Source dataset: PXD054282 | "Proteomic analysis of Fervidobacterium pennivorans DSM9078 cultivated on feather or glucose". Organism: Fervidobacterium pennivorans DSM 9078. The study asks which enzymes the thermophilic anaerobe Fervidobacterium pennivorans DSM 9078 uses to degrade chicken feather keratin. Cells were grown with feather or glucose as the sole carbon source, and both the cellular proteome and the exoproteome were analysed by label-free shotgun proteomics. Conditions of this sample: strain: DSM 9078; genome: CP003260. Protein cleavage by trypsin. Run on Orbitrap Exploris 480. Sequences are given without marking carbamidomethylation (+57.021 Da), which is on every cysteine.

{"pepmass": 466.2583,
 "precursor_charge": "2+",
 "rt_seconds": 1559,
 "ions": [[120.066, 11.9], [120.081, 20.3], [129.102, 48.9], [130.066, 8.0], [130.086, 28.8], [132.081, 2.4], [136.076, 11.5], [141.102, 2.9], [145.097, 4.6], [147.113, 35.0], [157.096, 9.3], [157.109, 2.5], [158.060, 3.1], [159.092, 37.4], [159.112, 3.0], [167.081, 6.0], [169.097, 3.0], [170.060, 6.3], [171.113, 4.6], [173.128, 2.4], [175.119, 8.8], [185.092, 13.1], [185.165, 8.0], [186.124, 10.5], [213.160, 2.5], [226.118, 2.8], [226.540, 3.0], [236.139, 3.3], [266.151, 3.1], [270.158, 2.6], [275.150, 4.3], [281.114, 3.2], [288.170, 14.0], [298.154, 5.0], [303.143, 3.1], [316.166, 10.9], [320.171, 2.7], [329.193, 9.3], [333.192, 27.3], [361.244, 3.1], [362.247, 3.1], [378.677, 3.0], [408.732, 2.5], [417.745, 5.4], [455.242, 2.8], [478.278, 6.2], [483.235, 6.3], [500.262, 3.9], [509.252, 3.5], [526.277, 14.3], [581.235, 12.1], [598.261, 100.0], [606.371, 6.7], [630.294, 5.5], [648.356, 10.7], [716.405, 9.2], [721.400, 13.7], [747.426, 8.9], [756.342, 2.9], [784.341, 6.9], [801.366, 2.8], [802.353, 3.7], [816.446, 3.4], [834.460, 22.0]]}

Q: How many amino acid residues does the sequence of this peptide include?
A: Its length is 9 residues.

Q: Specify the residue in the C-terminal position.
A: It is lysine (K).

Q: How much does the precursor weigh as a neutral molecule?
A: Using (m/z − 1.00728) × 2, the mass is 930.502 Da.

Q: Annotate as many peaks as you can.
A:
y1 147.113
y3 361.244
y6 648.356
y7 747.426
y8 834.460
b2 185.092
y1-H2O 129.102
y1-NH3 130.086
y6-NH3(2+) 316.166
y8-H2O 816.446
b2-H2O 167.081
b3-H2O 266.151
a2 157.096

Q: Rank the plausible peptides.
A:
- PSVSAETLK - 99%